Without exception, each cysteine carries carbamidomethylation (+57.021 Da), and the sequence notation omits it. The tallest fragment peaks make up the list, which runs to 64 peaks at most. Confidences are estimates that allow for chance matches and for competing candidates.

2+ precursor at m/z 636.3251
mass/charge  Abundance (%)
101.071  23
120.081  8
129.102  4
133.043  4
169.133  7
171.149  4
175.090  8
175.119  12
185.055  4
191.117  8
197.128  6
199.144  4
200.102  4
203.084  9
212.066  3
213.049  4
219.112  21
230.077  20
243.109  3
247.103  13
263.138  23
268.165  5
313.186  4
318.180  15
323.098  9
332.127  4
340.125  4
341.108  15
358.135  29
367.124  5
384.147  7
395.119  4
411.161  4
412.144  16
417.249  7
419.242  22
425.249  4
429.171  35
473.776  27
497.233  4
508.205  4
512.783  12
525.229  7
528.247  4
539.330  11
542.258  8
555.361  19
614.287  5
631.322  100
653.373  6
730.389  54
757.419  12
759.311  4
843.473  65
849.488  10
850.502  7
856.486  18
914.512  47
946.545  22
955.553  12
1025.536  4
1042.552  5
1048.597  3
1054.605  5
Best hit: DNQALVPDLMR - high, 99%
Chemical formula: C53H90N16O18S; Precursor error: +1.3 ppm; Measured neutral mass: 1270.636 Da; Order not shown by the fragments: D1-N2, P7-D8, L9-M10
Fragment matches:
| m/z | ion |
|---|---|
| 631.322 | y(5) |
| 843.473 | y(7) |
| 730.389 | y(6) |
| 914.512 | y(8) |
| 429.171 | b(4) |
| 358.135 | b(3) |
| 101.071 | imm. Q |
| 419.242 | y(3) |
| 230.077 | b(2) |
| 412.144 | b(4)-NH3 |
| 341.108 | b(3)-NH3 |
| 512.783 | y(9)-H2O^2 |
| 175.119 | y(1) |
| 542.258 | b(5) |
| 525.229 | b(5)-NH3 |
| 169.133 | VP-CO internal |
| 197.128 | VP internal |
| 313.186 | QAL internal |
| 200.102 | QA internal |
| 340.125 | b(3)-H2O |
| 411.161 | b(4)-H2O |
| 213.049 | b(2)-NH3 |
| 1025.536 | y(9)-NH3 |
| 243.109 | NQ internal |
| 212.066 | b(2)-H2O |
Probably co-isolated: AFVVVSDPIVAR, charge 2, m/z 636.87; its peaks: b(2) 219.112, b(3) 318.180, b(4) 417.249, y(5) 555.361, y(7) 757.419, y(8) 856.486, y(9) 955.553

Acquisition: The material is from Marchantia polymorpha. Sample conditions: run type: fraction series; material: thallus with rhizoids; pooled conditions: Tak-1, Tak-2, Mpfer-1, Mpmri-1; extract: strong cation exchange fractionation; fraction: SCX fraction 5. Peptides were generated by digestion with trypsin. Fragment spectra were generated by HCD and measured on Q Exactive Plus.